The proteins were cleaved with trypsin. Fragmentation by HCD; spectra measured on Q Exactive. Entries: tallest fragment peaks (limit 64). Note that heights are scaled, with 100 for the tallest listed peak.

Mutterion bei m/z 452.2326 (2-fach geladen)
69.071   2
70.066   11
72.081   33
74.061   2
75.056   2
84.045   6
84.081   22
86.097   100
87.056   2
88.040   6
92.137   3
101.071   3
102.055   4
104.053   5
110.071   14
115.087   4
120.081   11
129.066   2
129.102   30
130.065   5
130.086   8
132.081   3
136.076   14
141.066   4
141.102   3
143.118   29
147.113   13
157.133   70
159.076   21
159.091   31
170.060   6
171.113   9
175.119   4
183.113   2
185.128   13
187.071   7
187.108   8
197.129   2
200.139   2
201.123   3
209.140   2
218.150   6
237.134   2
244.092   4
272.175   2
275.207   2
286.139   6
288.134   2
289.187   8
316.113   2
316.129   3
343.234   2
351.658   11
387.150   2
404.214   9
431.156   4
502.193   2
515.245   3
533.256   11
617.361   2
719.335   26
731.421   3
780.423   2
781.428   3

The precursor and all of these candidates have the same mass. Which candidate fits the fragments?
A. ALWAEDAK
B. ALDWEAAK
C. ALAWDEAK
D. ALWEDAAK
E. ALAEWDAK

The answer is ALWEDAAK, option D. The b and y ion matches total 5 for A, 5 for B, 4 for C, 7 for D and 4 for E.

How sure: confident
Peak assignments: Imm-E-H2O (84.045), Imm-K-NH3 (84.081), Imm-L/I (86.097), Imm-D (88.040), Imm-E (102.055), y1-H2O+ (129.102), y1-NH3+ (130.086), y1+ (147.113), a2+ (157.133), int. DA-CO (159.076), Imm-W (159.091), b2+ (185.128), int. DA (187.071), y2-H2O+ (200.139), y2-NH3+ (201.123), y2+ (218.150), int. WE-CO (288.134), y3+ (289.187), int. EDA (316.113), int. WE (316.129), y6-NH3++ (351.658), int. EDAA (387.150), y4+ (404.214), int. WED (431.156), int. WEDA (502.193), y5-H2O+ (515.245), y5+ (533.256), y6+ (719.335)